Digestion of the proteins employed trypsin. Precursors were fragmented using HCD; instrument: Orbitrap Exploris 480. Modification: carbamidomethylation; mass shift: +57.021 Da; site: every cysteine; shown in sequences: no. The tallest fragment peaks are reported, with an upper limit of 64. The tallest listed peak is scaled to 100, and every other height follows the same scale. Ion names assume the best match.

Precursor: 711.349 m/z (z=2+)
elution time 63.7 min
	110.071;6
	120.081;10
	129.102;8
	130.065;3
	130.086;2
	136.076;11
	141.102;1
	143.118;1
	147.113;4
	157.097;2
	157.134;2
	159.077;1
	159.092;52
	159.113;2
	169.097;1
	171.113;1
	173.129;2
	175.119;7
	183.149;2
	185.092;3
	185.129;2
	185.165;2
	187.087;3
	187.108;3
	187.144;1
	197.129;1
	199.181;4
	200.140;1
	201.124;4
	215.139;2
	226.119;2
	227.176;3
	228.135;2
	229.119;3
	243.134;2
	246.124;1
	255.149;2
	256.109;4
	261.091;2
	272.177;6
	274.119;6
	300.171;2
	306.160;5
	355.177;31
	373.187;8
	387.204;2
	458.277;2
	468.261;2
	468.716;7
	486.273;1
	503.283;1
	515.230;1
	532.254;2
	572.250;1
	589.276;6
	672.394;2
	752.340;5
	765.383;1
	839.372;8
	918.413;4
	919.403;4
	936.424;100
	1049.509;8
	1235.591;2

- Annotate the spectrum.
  [(175.119, "y(1)+"), (306.160, "y(2)+"), (532.254, "y(4)+"), (589.276, "y(5)+"), (752.340, "y(6)+"), (839.372, "y(7)+"), (936.424, "y(8)+"), (468.716, "y(8)++"), (1049.509, "y(9)+"), (1235.591, "y(10)+"), (187.108, "b(2)+"), (373.187, "b(3)+"), (486.273, "b(4)+"), (515.230, "y(4)-NH3+"), (572.250, "y(5)-NH3+"), (918.413, "y(8)-H2O+"), (919.403, "y(8)-NH3+"), (169.097, "b(2)-H2O+"), (355.177, "b(3)-H2O+"), (468.261, "b(4)-H2O+"), (159.113, "a(2)+"), (458.277, "a(4)+"), (157.097, "internal-PS-CO"), (185.092, "internal-PS"), (246.124, "internal-SW-CO"), (256.109, "internal-SW-H2O"), (261.091, "internal-EM"), (272.177, "internal-WL-CO"), (274.119, "internal-SW"), (300.171, "internal-WL"), (387.204, "internal-SWL"), (136.076, "imm Y"), (159.092, "imm W")]

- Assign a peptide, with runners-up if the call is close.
  VSWLPSYGPEMR
Match confidence: firm, 99%

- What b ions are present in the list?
  b2, b3 and b4.

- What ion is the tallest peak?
  At m/z 936.424: y(8)+, corresponding to the last 8 residues (PSYGPEMR), charge 1+.

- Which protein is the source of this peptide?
  2-oxoacid:ferredoxin oxidoreductase subunit gamma (GQ588_09195, A0A857DKZ2), residues 35 to 46.